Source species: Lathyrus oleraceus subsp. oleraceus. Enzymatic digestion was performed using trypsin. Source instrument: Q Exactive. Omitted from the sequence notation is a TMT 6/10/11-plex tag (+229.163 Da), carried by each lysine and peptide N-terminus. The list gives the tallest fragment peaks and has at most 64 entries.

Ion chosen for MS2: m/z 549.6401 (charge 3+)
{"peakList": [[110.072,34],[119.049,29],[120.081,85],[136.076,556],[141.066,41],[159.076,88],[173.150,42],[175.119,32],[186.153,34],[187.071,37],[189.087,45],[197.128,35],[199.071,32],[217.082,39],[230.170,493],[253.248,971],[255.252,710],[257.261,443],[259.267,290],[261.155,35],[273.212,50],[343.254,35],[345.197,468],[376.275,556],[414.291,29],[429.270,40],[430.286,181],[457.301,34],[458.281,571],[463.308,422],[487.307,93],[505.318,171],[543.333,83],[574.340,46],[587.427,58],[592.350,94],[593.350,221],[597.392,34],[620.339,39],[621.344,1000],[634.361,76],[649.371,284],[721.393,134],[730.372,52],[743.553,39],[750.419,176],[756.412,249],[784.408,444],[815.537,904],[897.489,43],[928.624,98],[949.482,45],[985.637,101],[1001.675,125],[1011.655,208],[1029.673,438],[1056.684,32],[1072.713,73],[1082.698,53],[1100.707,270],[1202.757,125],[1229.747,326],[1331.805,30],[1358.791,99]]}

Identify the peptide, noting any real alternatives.
DIYYITGESK, confident

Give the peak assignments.
376.275 -> y1, 463.308 -> y2, 592.350 -> y3, 649.371 -> y4, 750.419 -> y5, 345.197 -> b1, 458.281 -> b2, 621.344 -> b3, 784.408 -> b4, 897.489 -> b5, 574.340 -> y3-H2O, 430.286 -> a2, 593.350 -> a3, 756.412 -> a4, 136.076 -> immonium Y, 230.170 -> intact tag